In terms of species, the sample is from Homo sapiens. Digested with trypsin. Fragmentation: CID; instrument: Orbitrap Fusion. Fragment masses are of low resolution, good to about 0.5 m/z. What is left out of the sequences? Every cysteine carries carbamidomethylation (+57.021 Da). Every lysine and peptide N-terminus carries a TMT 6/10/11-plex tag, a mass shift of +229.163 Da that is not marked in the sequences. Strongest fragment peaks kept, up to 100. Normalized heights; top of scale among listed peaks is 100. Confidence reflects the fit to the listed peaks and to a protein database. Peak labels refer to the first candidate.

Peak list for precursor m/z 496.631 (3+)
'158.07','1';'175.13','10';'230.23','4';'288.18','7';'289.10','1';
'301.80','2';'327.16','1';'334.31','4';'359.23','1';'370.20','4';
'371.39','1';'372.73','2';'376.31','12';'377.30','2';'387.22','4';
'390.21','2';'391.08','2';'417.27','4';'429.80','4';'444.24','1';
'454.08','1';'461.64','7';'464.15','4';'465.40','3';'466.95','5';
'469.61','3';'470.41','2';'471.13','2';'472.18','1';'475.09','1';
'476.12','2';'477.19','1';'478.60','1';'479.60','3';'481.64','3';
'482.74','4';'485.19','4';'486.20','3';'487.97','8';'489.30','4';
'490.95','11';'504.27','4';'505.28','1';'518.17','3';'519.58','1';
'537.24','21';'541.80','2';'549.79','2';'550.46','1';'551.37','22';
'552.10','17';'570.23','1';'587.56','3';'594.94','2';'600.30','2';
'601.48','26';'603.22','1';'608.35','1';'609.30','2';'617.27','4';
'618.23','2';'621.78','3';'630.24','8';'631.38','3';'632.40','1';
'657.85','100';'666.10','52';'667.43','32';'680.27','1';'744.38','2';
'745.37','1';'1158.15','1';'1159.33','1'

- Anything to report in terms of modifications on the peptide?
  No reportable modification.

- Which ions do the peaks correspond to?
  y1 +R at 175.13; y3 +PD at 387.22; y7 2+ at 549.79; b2 +CQ at 518.17; b5 2+ +LIK at 551.37; b7 2+ +PD at 657.85; y3-NH3 at 370.20; prec-H2O 3+ at 490.95; y3-NH3 13C at 371.39

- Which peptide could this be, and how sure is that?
  1. CQLIKPDR - 0.99